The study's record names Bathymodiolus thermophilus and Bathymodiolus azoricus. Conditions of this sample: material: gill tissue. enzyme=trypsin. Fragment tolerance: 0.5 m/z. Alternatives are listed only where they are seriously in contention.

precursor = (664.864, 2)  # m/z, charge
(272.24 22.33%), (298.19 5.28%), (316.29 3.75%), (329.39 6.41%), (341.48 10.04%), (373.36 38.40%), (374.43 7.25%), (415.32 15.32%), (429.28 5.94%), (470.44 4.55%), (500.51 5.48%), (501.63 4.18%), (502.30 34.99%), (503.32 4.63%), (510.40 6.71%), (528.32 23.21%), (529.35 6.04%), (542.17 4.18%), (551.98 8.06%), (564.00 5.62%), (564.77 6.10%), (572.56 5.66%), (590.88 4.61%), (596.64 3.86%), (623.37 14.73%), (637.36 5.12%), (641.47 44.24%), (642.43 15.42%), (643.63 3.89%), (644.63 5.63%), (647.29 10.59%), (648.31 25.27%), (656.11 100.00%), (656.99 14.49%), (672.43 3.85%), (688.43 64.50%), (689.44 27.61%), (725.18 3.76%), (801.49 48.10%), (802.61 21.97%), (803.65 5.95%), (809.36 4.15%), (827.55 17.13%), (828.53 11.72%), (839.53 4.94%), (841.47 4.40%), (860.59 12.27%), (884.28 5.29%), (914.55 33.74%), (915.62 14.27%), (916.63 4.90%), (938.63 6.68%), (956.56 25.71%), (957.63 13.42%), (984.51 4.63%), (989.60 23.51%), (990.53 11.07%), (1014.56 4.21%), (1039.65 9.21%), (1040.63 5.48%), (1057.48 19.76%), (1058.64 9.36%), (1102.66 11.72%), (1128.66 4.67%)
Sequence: VSEVIIWETPR
Match confidence: high
Formula: C61H97N15O18
Calculated monoisotopic mass: 1327.7136 Da
Bond coverage: 7 of 10
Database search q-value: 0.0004
Observed mass: 1327.713 Da
Fragment assignments:
(272.24 22.33%) y2, (298.19 5.28%) b3-18, (316.29 3.75%) b3, (329.39 6.41%) ?, (341.48 10.04%) ?, (373.36 38.40%) y3, (374.43 7.25%) y3 13C, (415.32 15.32%) b4, (429.28 5.94%) ?, (470.44 4.55%) ?, (500.51 5.48%) ?, (501.63 4.18%) ?, (502.30 34.99%) y4, (503.32 4.63%) y4 13C, (510.40 6.71%) b5-18, (528.32 23.21%) b5, (529.35 6.04%) b5 13C, (542.17 4.18%) ?, (551.98 8.06%) ?, (564.00 5.62%) ?, (564.77 6.10%) ?, (572.56 5.66%) ?, (590.88 4.61%) ?, (596.64 3.86%) ?, (623.37 14.73%) b6-18, (637.36 5.12%) ?, (641.47 44.24%) b6, (642.43 15.42%) b6 13C, (643.63 3.89%) ?, (644.63 5.63%) ?, (647.29 10.59%) ?, (648.31 25.27%) ?, (656.11 100.00%) precursor-18^2+, (656.99 14.49%) ?, (672.43 3.85%) ?, (688.43 64.50%) y5, (689.44 27.61%) y5 13C, (725.18 3.76%) ?, (801.49 48.10%) y6, (802.61 21.97%) y6 13C, (803.65 5.95%) ?, (809.36 4.15%) ?, (827.55 17.13%) b7, (828.53 11.72%) b7 13C, (839.53 4.94%) ?, (841.47 4.40%) ?, (860.59 12.27%) ?, (884.28 5.29%) ?, (914.55 33.74%) y7, (915.62 14.27%) y7 13C, (916.63 4.90%) ?, (938.63 6.68%) b8-18, (956.56 25.71%) b8, (957.63 13.42%) b8 13C, (984.51 4.63%) ?, (989.60 23.51%) ?, (990.53 11.07%) ?, (1014.56 4.21%) ?, (1039.65 9.21%) b9-18, (1040.63 5.48%) b9-18 13C, (1057.48 19.76%) b9, (1058.64 9.36%) b9 13C, (1102.66 11.72%) ?, (1128.66 4.67%) ?